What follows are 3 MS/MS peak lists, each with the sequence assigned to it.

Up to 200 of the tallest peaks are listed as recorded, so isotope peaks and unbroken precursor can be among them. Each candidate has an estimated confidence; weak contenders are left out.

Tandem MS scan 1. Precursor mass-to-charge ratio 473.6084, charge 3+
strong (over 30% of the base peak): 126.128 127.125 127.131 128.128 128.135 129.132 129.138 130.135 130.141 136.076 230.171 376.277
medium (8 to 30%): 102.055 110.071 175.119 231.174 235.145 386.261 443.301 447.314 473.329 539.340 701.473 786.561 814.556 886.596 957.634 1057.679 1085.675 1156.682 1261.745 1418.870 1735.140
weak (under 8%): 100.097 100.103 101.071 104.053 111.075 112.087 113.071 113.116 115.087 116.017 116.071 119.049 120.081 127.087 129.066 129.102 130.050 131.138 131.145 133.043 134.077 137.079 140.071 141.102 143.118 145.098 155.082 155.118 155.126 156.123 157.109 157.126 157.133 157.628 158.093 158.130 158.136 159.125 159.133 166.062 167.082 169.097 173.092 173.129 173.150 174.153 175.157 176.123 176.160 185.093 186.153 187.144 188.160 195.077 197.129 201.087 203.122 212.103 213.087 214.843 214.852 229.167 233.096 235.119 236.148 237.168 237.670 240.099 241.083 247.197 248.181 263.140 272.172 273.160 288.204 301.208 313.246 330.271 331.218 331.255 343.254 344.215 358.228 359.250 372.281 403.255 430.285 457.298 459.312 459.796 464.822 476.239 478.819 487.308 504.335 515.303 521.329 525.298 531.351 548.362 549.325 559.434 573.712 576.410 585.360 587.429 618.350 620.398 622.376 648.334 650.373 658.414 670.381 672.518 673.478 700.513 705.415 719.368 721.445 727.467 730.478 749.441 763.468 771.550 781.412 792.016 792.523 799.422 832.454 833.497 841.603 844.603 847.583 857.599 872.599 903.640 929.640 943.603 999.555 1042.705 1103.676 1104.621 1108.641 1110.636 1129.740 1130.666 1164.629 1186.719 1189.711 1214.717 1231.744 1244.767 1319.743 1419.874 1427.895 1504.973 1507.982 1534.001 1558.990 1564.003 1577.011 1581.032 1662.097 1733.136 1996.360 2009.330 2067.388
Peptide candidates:
  VYK[+229.1629]EMYK[+229.1629]	99%
Peak identities: 230.171 (whole tag), 129.132 (reporter ion), 127.131 (reporter ion), 128.128 (reporter ion), 127.125 (reporter ion), 126.128 (reporter ion), 130.141 (reporter ion), 130.135 (reporter ion), 129.138 (reporter ion), 128.135 (reporter ion), 376.277 (y1), 136.076 (imm(Y)), 539.340 (y2), 235.145 (a2), 102.055 (imm(E)), 1156.682 (y5), 231.174 (whole tag iso1), 521.329 (y2-H2O), 131.138 (reporter ion), 620.398 (b3), 650.373 (internal YK[+229.1629]E), 670.381 (y3), 131.145 (reporter ion), 1319.743 (y6), 104.053 (imm(M)), 137.079 (imm(Y) iso1), 263.140 (b2), 749.441 (b4), 781.412 (y4-H2O), 799.422 (y4), 618.350 (internal K[+229.1629]EM), 236.148 (a2 iso1), 359.250 (y1-NH3), 721.445 (a4)

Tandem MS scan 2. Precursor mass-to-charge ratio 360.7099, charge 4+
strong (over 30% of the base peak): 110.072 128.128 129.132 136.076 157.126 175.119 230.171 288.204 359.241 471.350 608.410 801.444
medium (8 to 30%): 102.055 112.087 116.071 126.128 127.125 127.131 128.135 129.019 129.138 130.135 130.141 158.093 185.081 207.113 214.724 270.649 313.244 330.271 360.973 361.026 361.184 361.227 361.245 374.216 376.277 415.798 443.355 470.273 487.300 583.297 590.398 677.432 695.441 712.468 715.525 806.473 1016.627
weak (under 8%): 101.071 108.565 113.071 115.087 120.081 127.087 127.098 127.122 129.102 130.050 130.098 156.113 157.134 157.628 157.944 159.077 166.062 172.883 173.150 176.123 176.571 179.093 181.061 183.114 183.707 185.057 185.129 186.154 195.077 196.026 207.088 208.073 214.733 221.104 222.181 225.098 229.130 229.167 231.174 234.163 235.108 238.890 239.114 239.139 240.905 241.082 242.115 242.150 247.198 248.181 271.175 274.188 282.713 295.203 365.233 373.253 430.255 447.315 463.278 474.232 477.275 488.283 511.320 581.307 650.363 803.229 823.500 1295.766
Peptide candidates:
  K[+229.1629]IHSQEEALR	90%
Peak identities: 175.119 (y1), 110.072 (imm(H)), 230.171 (whole tag), 471.350 (b2), 129.132 (reporter ion), 608.410 (b3), 288.204 (y2), 128.128 (reporter ion), 102.055 (imm(E)), 130.141 (reporter ion), 590.398 (b3-H2O), 127.125 (reporter ion), 130.135 (reporter ion), 127.131 (reporter ion), 126.128 (reporter ion), 129.138 (reporter ion), 158.093 (y1-NH3), 128.135 (reporter ion), 695.441 (b4), 806.473 (b5-NH3), 677.432 (b4-H2O), 443.355 (a2), 470.273 (y4-H2O), 112.087 (imm(R-NH3)), 330.271 (a1), 823.500 (b5), 231.174 (whole tag iso1), 176.123 (y1 iso1), 271.175 (y2-NH3), 101.071 (imm(Q)), 157.134 (internal AL-CO), 225.098 (internal HS), 488.283 (y4), 185.129 (internal AL), 207.088 (internal HS-H2O), 127.122 (reporter ion)

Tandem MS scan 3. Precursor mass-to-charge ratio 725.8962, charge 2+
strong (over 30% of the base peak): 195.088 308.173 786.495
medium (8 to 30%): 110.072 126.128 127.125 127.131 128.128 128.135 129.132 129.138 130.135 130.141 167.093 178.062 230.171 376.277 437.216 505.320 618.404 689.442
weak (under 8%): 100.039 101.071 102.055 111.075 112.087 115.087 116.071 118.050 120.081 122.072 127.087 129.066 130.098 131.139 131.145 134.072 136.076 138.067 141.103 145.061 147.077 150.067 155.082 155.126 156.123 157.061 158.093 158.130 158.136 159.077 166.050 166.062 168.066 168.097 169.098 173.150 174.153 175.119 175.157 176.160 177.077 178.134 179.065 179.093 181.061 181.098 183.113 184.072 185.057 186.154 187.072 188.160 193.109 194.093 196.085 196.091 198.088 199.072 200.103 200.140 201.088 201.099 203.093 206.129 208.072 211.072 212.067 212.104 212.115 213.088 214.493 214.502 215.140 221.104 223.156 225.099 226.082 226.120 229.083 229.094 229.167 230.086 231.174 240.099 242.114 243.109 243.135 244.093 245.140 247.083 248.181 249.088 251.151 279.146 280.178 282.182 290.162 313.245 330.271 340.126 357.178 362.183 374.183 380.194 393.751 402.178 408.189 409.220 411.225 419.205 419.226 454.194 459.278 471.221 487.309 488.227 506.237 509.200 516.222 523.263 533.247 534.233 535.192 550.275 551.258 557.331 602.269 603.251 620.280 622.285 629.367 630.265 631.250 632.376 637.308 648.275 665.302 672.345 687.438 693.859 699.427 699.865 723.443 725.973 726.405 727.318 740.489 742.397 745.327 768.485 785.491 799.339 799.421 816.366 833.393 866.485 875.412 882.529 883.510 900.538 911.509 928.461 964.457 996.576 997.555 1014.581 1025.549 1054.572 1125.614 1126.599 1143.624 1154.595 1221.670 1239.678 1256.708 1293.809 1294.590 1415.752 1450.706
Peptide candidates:
  GHLENNPALEK[+229.1629]	99%
Peak identities: 195.088 (b2), 786.495 (y5), 308.173 (b3), 376.277 (y1), 230.171 (whole tag), 129.132 (reporter ion), 505.320 (y2), 128.128 (reporter ion), 127.131 (reporter ion), 127.125 (reporter ion), 126.128 (reporter ion), 167.093 (a2), 618.404 (y3), 130.141 (reporter ion), 129.138 (reporter ion), 130.135 (reporter ion), 110.072 (imm(H)), 128.135 (reporter ion), 689.442 (y4), 437.216 (b4), 290.162 (b3-H2O), 900.538 (y6), 1014.581 (y7), 1143.624 (y8), 251.151 (internal HL), 196.091 (b2 iso1), 1256.708 (y9), 665.302 (b6), 551.258 (b5), 648.275 (b6-NH3), 409.220 (a4), 487.309 (y2-H2O), 243.135 (internal LE), 169.098 (internal PA), 223.156 (internal HL-CO), 1126.599 (y8-NH3), 229.094 (internal NN), 768.485 (y5-H2O), 280.178 (a3), 357.178 (internal LEN), 102.055 (imm(E)), 997.555 (y7-NH3), 471.221 (internal LENN), 244.093 (internal EN), 883.510 (y6-NH3), 1125.614 (y8-H2O), 411.225 (internal PALE), 215.140 (internal LE-CO), 282.182 (internal PAL), 393.751 (y5^2+), 212.104 (internal NP), 534.233 (b5-NH3), 419.205 (b4-H2O), 226.082 (internal EN-H2O), 637.308 (a6), 362.183 (internal HLE-H2O), 380.194 (internal HLE), 231.174 (whole tag iso1), 1239.678 (y9-NH3), 523.263 (a5), 141.103 (internal PA-CO), 533.247 (b5-H2O), 131.145 (reporter ion), 833.393 (b8), 928.461 (b9-H2O), 131.139 (reporter ion), 201.099 (internal NN-CO), 111.075 (imm(H) iso1), 882.529 (y6-H2O), 816.366 (b8-NH3), 745.327 (b7-NH3), 996.576 (y7-H2O), 177.077 (b2-H2O), 168.097 (a2 iso1)

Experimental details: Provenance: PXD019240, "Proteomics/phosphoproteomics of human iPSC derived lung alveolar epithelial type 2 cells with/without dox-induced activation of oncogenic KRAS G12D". Origin (species): Homo sapiens. Cleaved with trypsin. Recorded on Q Exactive HF-X. Fragments with a clear isotope pattern were recalculated as singly charged ions.